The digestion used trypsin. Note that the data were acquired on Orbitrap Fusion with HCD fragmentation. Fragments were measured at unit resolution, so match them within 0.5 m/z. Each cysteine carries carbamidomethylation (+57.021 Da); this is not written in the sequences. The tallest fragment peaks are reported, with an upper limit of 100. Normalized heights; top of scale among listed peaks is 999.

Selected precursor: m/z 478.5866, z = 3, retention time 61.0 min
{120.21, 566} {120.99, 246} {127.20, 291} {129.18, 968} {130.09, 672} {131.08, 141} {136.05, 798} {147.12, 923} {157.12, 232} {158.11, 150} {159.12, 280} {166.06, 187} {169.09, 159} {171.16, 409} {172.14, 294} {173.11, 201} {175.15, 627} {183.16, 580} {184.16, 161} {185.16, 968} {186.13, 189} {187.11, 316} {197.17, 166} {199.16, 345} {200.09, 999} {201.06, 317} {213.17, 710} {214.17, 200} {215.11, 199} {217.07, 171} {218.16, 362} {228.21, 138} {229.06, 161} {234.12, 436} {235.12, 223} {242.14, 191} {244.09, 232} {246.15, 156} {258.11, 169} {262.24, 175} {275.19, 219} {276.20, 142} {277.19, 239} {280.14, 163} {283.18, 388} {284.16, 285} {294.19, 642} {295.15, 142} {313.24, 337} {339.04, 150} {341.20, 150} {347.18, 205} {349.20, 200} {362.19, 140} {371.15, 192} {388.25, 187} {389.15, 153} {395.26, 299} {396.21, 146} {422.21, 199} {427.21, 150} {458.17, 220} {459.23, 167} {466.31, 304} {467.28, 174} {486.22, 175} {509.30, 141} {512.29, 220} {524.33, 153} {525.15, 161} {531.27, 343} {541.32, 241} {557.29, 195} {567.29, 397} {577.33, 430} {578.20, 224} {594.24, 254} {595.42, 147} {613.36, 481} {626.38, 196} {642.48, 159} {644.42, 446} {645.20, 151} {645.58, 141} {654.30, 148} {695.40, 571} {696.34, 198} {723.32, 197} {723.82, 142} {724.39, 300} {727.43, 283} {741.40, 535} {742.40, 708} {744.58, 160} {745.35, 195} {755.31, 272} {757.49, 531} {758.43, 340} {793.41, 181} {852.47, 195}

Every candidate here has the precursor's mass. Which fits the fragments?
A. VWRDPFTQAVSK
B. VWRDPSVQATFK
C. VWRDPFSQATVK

VWRDPSVQATFK, labeled B. Matches (b and y ions) = 5 for A, 12 for B and 6 for C.

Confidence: 99%
Fragment assignments: 120.21 is immonium F | 129.18 is y1-H2O | 147.12 is y1 | 159.12 is immonium W | 258.11 is a2 | 294.19 is y2 | 347.18 is y6++ | 371.15 is b6++ | 395.26 is y3 | 466.31 is y4 | 557.29 is b4 | 594.24 is y5 | 644.42 is b11++ | 654.30 is b5 | 741.40 is b6